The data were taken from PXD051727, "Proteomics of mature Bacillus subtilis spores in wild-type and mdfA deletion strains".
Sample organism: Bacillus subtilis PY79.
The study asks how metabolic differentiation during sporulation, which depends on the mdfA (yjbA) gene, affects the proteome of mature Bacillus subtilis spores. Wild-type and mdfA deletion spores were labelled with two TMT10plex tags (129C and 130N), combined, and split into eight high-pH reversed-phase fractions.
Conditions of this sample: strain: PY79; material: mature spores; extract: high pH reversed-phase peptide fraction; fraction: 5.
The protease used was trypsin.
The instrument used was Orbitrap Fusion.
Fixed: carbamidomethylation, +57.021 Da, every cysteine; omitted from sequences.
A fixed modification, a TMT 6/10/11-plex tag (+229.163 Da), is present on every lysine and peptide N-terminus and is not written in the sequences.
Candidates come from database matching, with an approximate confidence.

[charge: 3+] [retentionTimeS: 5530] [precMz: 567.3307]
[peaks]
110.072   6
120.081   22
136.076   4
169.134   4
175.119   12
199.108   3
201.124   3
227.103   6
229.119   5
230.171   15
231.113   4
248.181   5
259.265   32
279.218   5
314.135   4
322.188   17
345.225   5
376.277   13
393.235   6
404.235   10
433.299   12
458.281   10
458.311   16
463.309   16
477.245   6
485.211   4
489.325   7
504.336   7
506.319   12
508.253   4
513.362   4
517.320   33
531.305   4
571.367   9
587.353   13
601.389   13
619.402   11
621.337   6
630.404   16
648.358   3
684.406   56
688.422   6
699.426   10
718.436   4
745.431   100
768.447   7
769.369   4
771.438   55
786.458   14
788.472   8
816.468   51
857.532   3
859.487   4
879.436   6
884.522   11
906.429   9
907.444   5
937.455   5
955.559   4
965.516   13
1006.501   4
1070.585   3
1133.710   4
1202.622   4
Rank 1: SSLLN[Deamidated]AISPELGLR [very strong, 99%]
Modifications: deamidation on N5
Elemental formula: C72[13C]4H131N18[15N]O24
Monoisotopic mass: 1698.9719 Da
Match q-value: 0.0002
Protein match: Small ribosomal subunit biogenesis GTPase RsgA (rsgA, O34530)
Organism: Bacillus subtilis
Observed mass: 1698.970 Da
Matched peaks:
  175.12 y1
  345.23 y3
  458.31 y4
  587.35 y5
  684.41 y6
  771.44 y7
  884.52 y8
  955.56 y9
  1070.59 y10
  404.24 b2
  517.32 b3
  630.40 b4
  745.43 b5
  816.47 b6
  489.33 a3
  788.47 a6
  199.11 internal PE-CO
  201.12 internal SL
  227.10 internal PE
  229.12 internal LN[Deamidated]
  314.14 internal SPE
  230.17 intact tag